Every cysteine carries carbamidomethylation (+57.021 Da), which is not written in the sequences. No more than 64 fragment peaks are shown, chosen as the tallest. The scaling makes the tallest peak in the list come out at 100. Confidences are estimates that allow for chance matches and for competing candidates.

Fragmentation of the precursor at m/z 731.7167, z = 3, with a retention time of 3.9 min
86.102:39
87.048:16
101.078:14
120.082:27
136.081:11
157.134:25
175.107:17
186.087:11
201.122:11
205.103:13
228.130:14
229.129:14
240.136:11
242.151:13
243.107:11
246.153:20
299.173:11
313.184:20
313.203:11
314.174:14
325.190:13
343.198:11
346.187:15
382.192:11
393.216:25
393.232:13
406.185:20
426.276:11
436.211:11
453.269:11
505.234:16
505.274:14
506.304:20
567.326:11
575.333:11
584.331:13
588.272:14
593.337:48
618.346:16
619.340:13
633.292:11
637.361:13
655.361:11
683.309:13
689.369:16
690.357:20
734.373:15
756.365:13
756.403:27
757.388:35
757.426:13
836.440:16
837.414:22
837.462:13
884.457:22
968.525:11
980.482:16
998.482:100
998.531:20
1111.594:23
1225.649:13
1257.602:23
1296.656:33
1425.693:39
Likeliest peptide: AIQLGTAIEANINQYSIFAR (0.50); or AIQLGTAIEANINQYSLFAR (0.50)
These differ only by I and L, which have the same mass.
Peak identities (top candidate): 120.082 = F immonium, 157.134 = a_2, 229.129 = y_2-NH3, 246.153 = y_2, 313.184 = b_3, 343.198 = internal-LGTA, 393.232 = y_3, 426.276 = b_4, 506.304 = y_4, 575.333 = y_5-H2O, 584.331 = b_6, 593.337 = y_5, 637.361 = b_7-H2O, 655.361 = b_7, 756.403 = y_6, 884.457 = y_7, 968.525 = b_10, 980.482 = y_8-H2O, 998.482 = y_8, 1111.594 = y_9, 1225.649 = y_10, 1296.656 = y_11, 1425.693 = y_12

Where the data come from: Sample details: organism: Helicobacter pylori. Protease for the digest: trypsin.